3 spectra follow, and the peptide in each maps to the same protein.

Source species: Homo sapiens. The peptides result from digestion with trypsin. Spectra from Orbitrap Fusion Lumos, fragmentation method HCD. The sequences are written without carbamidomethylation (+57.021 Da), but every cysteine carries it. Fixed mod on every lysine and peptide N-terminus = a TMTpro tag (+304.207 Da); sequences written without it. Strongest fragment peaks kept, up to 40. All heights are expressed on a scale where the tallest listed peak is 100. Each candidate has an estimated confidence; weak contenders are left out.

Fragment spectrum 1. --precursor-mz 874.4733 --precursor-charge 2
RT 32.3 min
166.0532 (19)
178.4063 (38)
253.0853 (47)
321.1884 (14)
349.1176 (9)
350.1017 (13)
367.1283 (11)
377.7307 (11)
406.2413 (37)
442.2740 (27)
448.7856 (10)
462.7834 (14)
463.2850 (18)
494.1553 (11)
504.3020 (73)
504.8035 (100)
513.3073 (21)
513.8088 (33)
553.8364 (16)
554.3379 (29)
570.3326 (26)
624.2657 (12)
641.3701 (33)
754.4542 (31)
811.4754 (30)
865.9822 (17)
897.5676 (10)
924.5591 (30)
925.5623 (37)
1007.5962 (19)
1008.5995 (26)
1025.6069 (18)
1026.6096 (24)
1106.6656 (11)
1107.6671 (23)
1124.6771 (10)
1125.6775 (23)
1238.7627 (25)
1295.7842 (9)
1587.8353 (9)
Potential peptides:
  HQALGITVLGSNSM(+15.99) (confidence 99%)
Fragment matches: 504.3020 b7-H2O^2+, 253.0853 y2, 641.3701 b3, 754.4542 b4, 924.5591 b6, 811.4754 b5, 442.2740 b1, 570.3326 b2, 513.3073 b7^2+, 166.0532 y1, 1007.5962 b7-H2O, 1025.6069 b7, 553.8364 b8-H2O^2+, 350.1017 y3-NH3, 624.2657 y6, 1106.6656 b8-H2O, 367.1283 y3, 494.1553 y5-NH3, 1124.6771 b8, 349.1176 y3-H2O

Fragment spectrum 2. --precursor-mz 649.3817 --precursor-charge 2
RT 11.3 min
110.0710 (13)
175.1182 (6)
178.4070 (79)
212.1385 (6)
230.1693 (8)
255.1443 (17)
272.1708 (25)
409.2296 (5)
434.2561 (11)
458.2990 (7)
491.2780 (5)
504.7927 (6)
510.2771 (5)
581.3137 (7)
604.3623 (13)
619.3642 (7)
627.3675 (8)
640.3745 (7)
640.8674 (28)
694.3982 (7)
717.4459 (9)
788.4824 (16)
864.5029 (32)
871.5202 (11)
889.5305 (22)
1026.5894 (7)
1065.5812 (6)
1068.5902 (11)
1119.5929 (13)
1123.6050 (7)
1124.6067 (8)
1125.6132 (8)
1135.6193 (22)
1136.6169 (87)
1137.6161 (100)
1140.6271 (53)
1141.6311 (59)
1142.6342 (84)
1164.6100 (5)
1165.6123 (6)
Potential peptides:
  EGLLATHPR (confidence 99%)
Fragment matches: 864.5029 y8, 640.8674 precursor-NH3^2+, 272.1708 y2, 889.5305 b6, 255.1443 y2-NH3, 788.4824 b5, 110.0710 imm. H, 604.3623 b3, 434.2561 b1, 871.5202 b6-H2O, 717.4459 b4, 694.3982 y6, 640.3745 precursor-H2O^2+, 1026.5894 b7, 581.3137 y5, 175.1182 y1, 504.7927 b7-H2O^2+, 409.2296 y3, 510.2771 y4, 491.2780 b2

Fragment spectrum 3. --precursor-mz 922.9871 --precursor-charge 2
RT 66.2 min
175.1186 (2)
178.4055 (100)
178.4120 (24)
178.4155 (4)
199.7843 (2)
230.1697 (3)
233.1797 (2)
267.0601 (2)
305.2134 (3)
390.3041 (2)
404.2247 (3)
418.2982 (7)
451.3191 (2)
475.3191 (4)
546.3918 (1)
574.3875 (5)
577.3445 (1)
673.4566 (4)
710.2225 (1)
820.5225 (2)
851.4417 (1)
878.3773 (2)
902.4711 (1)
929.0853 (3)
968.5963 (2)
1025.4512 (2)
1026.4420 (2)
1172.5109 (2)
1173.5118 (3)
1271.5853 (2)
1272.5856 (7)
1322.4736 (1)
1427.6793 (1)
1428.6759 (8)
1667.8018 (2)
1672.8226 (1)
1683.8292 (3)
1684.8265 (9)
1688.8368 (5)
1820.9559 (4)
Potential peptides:
  LGVVFFNACEAASR (confidence 99%)
Fragment matches: 418.2982 b1, 574.3875 b3, 475.3191 b2, 673.4566 b4, 305.2134 whole tag, 404.2247 y4, 175.1186 y1, 1025.4512 y9, 1172.5109 y10, 820.5225 b5, 1271.5853 y11, 390.3041 a1, 878.3773 y8, 1427.6793 y13, 546.3918 a3

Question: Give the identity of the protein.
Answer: Microtubule-associated protein 1S (MAP1S, Q66K74).

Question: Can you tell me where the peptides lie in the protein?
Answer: LGVVFFNACEAASR (334-347), EGLLATHPR (485-493), HQALGITVLGSNSM (1031-1044).

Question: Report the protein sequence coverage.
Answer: 37 of 1059 amino acid residues (3%).